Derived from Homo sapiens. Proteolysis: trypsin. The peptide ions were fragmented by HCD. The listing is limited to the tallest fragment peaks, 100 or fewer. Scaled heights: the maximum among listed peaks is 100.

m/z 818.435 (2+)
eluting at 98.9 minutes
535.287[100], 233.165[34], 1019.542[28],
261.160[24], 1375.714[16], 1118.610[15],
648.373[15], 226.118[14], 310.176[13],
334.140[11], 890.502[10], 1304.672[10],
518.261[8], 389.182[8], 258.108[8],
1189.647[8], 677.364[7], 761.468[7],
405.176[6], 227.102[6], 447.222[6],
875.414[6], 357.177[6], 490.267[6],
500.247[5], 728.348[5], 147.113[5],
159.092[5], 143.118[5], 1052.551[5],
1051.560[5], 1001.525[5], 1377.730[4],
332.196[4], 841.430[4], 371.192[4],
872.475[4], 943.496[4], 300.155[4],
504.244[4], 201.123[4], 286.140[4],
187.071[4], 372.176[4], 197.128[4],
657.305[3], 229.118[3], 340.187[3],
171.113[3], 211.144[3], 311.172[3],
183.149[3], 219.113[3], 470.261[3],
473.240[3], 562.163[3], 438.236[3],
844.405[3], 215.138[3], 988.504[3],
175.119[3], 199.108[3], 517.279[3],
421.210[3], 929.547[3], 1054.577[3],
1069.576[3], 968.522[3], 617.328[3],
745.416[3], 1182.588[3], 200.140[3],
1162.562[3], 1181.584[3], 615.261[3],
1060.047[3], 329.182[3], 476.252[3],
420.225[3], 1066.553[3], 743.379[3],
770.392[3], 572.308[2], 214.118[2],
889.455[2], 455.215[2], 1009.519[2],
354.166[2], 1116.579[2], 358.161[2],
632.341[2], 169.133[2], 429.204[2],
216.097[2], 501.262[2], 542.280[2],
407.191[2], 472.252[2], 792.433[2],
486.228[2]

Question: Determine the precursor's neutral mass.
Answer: Using (m/z − 1.00728) × 2, the mass is 1634.855 Da.

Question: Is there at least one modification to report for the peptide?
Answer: Yes. Present: deamidation on Q7.

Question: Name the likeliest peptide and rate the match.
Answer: LFADAVQ(deam)ELLPQYK (prob. 0.99)

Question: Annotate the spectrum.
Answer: 143.118 is AV-CO internal, 147.113 is y1, 171.113 is AV internal, 183.149 is LP-CO internal, 187.071 is AD internal, 201.123 is VQ(deam)-CO internal, 211.144 is LP internal, 219.113 is FA internal, 226.118 is PQ internal, 229.118 is VQ(deam) internal, 233.165 is a2, 258.108 is ADA internal, 261.160 is b2, 286.140 is DAV internal, 300.155 is AVQ(deam) internal, 310.176 is y2, 332.196 is b3, 334.140 is FAD internal, 354.166 is Q(deam)EL-H2O internal, 357.177 is ADAV internal, 358.161 is VQ(deam)E internal, 372.176 is Q(deam)EL internal, 389.182 is PQY internal, 405.176 is FADA internal, 420.225 is y3-H2O, 421.210 is y3-NH3, 438.236 is y3, 447.222 is b4, 490.267 is a5, 500.247 is b5-H2O, 517.279 is y4-H2O, 518.261 is b5, 535.287 is y4, 617.328 is b6, 648.373 is y5, 875.414 is b8, 890.502 is y7, 988.504 is b9, 1001.525 is y8-H2O, 1019.542 is y8, 1118.610 is y9, 1189.647 is y10, 1304.672 is y11, 1375.714 is y12

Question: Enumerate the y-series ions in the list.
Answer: y1, y2, y3, y4, y5, y7, y8, y9, y10, y11 and y12.